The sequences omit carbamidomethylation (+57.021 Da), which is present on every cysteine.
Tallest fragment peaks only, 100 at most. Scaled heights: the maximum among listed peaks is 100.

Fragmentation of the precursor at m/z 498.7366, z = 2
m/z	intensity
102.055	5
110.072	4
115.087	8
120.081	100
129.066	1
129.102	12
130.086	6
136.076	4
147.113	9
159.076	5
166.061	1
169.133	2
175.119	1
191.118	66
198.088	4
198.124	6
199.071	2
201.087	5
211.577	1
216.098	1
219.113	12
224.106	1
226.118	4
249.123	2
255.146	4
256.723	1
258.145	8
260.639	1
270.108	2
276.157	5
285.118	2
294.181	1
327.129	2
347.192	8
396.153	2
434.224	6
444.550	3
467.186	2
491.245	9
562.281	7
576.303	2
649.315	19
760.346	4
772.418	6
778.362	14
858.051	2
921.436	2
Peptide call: AFESAGSAEK (0.99)
Modified residues: none | Elemental formula: C42H65N11O17 | Explained intensity: 82% | Bond coverage: 8 of 9 | Neutral mass: 995.459 Da | Order not shown by the fragments: A1-F2
Fragment matches:
y1: 147.113
y2: 276.157
y3: 347.192
y4: 434.224
y5: 491.245
y6: 562.281
y7: 649.315
y8: 778.362
b2: 219.113
y1-H2O: 129.102
y1-NH3: 130.086
y2-H2O: 258.145
y8-H2O: 760.346
a2: 191.118
internal AG: 129.066
internal SA: 159.076
internal SAG-H2O: 198.088
internal AE: 201.087
internal SAG: 216.098
imm. E: 102.055
imm. F: 120.081

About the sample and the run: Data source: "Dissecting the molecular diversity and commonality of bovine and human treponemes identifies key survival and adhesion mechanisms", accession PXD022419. Experimental condition: material: cell pellet. Cleaved with trypsin. Recorded on Q Exactive.